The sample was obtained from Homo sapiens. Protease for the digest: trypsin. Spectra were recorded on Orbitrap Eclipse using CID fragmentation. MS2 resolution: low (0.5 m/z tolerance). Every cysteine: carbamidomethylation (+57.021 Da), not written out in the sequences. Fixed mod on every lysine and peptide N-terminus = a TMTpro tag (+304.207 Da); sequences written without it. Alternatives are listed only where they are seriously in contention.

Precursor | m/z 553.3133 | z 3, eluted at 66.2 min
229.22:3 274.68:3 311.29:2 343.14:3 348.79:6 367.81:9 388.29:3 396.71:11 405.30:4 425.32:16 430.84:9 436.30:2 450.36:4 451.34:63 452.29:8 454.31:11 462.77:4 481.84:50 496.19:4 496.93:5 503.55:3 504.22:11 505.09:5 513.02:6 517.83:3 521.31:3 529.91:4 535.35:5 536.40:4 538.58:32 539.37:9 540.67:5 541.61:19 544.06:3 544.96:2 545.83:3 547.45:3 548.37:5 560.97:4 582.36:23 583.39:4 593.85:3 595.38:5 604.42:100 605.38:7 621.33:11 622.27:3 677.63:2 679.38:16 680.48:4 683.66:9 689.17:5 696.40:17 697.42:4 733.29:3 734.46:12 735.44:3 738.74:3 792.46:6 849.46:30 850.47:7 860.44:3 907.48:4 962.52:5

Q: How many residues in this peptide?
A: It has 9 residues.

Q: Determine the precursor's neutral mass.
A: The calculation (m/z − 1.00728) × 3 returns 1656.918 Da.

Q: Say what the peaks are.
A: 451.34: y1, 582.36: y2, 696.40: y3, 405.30: y4++, 462.77: y5++, 436.30: b1, 621.33: b3, 734.46: b4, 367.81: b4++, 849.46: b5, 425.32: b5++, 962.52: b6, 481.84: b6++, 538.58: b7++, 604.42: b8++, 679.38: y3-NH3, 396.71: y4-NH3++ or y4-H2O++, 452.29: y1 isotope, 583.39: y2 isotope, 622.27: b3 isotope, 680.48: y3-NH3 isotope, 697.42: y3 isotope, 735.44: b4 isotope, 850.47: b5 isotope

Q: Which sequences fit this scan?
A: MNALDLNMK [firm]

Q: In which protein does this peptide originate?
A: Heme oxygenase 2 (HMOX2, P30519), residues 206 to 214.